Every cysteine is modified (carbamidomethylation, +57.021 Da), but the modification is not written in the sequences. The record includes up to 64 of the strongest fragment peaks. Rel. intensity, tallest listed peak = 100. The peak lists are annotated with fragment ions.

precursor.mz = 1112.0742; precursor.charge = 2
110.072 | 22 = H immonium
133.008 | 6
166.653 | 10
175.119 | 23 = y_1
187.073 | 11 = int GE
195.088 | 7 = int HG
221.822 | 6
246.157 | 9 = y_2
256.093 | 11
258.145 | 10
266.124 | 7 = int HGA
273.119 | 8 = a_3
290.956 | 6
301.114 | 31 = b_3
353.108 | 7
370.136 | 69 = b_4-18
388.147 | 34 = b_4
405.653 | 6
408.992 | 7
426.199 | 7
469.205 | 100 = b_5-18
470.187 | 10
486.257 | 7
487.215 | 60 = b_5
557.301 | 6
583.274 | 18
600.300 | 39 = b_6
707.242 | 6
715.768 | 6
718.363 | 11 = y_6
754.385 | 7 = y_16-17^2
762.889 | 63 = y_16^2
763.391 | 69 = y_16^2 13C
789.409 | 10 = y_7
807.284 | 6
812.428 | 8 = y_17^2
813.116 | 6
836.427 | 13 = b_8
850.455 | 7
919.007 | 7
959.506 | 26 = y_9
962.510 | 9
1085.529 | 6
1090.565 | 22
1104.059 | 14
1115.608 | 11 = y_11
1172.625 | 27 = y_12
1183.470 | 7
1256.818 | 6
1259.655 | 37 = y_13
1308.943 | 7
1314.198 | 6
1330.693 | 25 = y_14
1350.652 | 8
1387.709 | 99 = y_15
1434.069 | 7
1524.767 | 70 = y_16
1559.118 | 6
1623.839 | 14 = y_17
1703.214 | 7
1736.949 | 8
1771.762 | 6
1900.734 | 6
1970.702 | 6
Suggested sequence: [+43.0058]-AGESVLVHGASGGVGLAACQIAR
Probability: 99%
Other contenders: -
Formula: C92H155N31O31S
Monoisotopic mass: 2222.1226 Da
Mass error: +5.1 ppm
Cleavages seen: 15 of 22
Protein's organism: Homo sapiens
Order not shown by the fragments: A1-E3, G13-V14, G15-L16, A18-I21

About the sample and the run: Sample species: Homo sapiens. Sample details: clinical group: histologically normal; time: adult; material: kidney; extract: basic reversed-phase peptide fractionation; method: basic reversed-phase fractionation, LTQ Orbitrap Velos; fraction: 19. Protein digestion was performed with trypsin. The technique used to fragment the peptides was HCD.